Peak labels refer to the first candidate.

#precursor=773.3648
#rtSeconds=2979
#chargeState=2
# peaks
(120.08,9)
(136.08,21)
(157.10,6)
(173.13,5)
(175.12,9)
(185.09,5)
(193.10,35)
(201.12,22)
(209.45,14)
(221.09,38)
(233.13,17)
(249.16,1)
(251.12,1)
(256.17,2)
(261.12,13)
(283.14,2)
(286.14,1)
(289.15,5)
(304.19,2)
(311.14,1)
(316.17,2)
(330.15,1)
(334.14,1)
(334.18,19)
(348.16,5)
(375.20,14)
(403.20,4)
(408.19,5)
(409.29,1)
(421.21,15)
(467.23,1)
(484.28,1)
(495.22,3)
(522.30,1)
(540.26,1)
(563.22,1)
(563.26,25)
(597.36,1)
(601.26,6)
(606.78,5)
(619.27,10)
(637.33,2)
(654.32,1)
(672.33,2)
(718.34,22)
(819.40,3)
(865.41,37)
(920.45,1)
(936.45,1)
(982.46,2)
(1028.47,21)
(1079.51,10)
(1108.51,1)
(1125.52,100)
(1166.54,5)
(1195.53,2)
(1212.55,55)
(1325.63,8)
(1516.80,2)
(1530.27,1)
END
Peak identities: 175.12 y1, 375.20 y3, 619.27 y5, 718.34 y6, 865.41 y7, 1028.47 y8, 1125.52 y9, 563.26 y9²⁺, 1212.55 y10, 606.78 y10²⁺, 1325.63 y11, 221.09 b2, 334.18 b3, 421.21 b4, 601.26 y5-H2O, 1108.51 y9-NH3, 1195.53 y10-NH3, 654.32 y11-H2O²⁺, 316.17 b3-H2O, 403.20 b4-H2O, 193.10 a2, 157.10 int SP-CO, 173.13 int IS-CO, 185.09 int SP, 201.12 int IS, 233.13 int PY-CO, 261.12 int PY, 283.14 int YF-CO, 311.14 int YF, 330.15 int SPY-H2O, 348.16 int SPY, 408.19 int PYF, 495.22 int SPYF, 120.08 imm. F, 136.08 imm. Y
Top candidate: GYISPYFVT[Formyl]DAER
Probability correct: 90%
Runners-up: none
Molecular formula: C71H100N16O23; Calculated monoisotopic mass: 1544.7147 Da; Explained intensity: 89%; Bond coverage: 9 of 12; Protein match: Chaperonin GroEL 1 (groEL1, Q05972); Precursor neutral mass: 1544.715 Da

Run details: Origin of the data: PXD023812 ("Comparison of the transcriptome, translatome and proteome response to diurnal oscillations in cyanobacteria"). Sample: Synechocystis sp. PCC 6803 substr. GT-I. The protein sample was treated with trypsin for digestion. For these measurements the instrument was Q Exactive HF and fragmentation was done by HCD.